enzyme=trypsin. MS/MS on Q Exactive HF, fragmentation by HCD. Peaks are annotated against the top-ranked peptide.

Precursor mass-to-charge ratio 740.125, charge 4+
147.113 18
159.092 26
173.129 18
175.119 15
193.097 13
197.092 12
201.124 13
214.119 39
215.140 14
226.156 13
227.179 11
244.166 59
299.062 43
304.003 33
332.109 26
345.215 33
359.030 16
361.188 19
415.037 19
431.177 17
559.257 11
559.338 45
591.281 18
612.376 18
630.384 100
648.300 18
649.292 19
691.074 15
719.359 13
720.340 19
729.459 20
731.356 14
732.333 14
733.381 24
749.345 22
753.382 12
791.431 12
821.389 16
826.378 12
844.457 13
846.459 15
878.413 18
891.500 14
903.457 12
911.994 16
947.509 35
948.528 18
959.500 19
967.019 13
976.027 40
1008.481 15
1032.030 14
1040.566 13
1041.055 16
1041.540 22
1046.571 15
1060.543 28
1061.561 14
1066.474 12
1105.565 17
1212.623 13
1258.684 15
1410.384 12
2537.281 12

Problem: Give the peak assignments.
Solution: 147.113 y1 +K; 244.166 y2 +P; 345.215 y3 +T; 559.338 y5 +TL; 630.384 y6 +A; 729.459 y7 +V; 959.500 y9 +DD; 1060.543 y10 +T; 1258.684 y12 +VV; 911.994 y17^2; 947.509 y18^2 +A; 976.027 y19^2 +G; 1040.566 y20^2 +E; 214.119 b2 +VN; 361.188 b3 +F; 591.281 b5 +TE; 749.345 b7 +SA; 226.156 y2-H2O; 612.376 y6-H2O; 967.019 y19-H2O^2; 1032.030 y20-NH3^2; 197.092 b2-NH3; 732.333 b7-NH3; 173.129 int VT-CO; 201.124 int VT; 215.140 int TL; 332.109 int TDD; 431.177 int VTDD

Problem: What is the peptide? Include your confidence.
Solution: VNFTESAEEGASNLHLVVTDDVATLTPK
Match confidence: 0.99

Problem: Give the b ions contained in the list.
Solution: b2, b3, b5 and b7.

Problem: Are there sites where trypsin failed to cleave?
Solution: Count: 0.

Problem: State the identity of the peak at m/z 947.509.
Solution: The m/z 947.509 peak is y18^2, meaning the last 18 residues (ASNLHLVVTDDVATLTPK), charge 2+.